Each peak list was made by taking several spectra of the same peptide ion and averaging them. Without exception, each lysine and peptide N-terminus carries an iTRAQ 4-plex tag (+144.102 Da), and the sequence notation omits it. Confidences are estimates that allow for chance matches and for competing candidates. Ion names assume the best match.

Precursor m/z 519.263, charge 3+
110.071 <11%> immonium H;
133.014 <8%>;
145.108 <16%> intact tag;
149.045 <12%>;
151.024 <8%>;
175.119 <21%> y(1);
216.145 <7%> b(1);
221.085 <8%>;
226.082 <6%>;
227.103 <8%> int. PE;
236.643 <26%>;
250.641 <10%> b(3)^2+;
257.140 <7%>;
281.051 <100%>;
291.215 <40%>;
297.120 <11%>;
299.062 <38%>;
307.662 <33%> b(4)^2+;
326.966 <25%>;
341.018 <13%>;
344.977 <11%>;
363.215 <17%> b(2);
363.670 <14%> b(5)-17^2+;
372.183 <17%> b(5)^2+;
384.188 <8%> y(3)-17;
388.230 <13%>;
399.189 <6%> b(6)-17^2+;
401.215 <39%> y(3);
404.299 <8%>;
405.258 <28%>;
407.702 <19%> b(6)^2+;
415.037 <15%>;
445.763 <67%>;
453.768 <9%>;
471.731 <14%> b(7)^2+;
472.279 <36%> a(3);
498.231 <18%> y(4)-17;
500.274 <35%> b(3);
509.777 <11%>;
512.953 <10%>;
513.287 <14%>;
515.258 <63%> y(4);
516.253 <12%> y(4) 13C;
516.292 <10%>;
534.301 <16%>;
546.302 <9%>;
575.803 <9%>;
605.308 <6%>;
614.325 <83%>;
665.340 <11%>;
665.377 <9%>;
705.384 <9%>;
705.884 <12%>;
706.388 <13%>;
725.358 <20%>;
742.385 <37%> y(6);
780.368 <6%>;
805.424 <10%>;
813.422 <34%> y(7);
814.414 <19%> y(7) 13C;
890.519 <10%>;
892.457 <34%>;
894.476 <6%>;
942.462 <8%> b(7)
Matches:
1. AFHNEAQVNPER	99%
PTMs: only the fixed ones
Explained intensity: 40%
Backbone bonds with an ion: 10 of 11
Residues whose order the peaks leave open: P10-E11

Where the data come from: The sample was sourced from Plasmodium falciparum. Acquired with HCD fragmentation.